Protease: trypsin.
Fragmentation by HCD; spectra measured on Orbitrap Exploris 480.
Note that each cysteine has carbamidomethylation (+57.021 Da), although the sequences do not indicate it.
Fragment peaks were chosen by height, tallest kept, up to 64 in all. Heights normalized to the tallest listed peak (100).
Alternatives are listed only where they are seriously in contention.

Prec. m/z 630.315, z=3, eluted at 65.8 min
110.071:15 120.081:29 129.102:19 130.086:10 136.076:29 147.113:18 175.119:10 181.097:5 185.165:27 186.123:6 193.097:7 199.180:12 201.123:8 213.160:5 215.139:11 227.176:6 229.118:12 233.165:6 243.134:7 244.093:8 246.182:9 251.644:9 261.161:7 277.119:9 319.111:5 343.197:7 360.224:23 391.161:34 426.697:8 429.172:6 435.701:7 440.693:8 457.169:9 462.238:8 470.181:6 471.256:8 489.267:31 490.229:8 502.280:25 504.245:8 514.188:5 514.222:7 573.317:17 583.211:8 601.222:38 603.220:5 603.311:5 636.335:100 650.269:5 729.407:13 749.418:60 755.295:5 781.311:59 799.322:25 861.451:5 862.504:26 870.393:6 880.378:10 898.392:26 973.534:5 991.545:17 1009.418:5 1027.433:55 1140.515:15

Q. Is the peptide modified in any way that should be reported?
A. No, none to report.

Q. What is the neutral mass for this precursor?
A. 1887.923 Da, where the mass equals 3 times (m/z − 1.00728).

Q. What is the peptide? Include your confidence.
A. MGMHGSPTVELIFENVK
Conf.: almost certain
Next best: none found

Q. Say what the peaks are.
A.
147.113 y1
246.182 y2
360.224 y3
489.267 y4
636.335 y5
749.418 y6
862.504 y7
991.545 y8
457.169 b4
514.188 b5
601.222 b6
799.322 b8
898.392 b9
1027.433 b10
514.222 b10^2
1140.515 b11
129.102 y1-H2O
130.086 y1-NH3
343.197 y3-NH3
471.256 y4-H2O
973.534 y8-H2O
583.211 b6-H2O
781.311 b8-H2O
391.161 b8-H2O^2
880.378 b9-H2O
440.693 b9-H2O^2
1009.418 b10-H2O
429.172 a4
870.393 a9
199.180 int. LI-CO
201.123 int. TV
215.139 int. EL-CO
227.176 int. LI
229.118 int. VE
233.165 int. IF-CO
243.134 int. EL
244.093 int. EN
261.161 int. IF
277.119 int. FE
490.229 int. FENV
504.245 int. IFEN
110.071 immonium H
120.081 immonium F

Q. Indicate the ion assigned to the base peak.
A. The peak at m/z 636.335 is y5: the last 5 residues (FENVK), charge 1+.

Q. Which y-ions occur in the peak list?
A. y1, y2, y3, y4, y5, y6, y7 and y8.

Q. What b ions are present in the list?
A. b4, b5, b6, b8, b9, b10 and b11.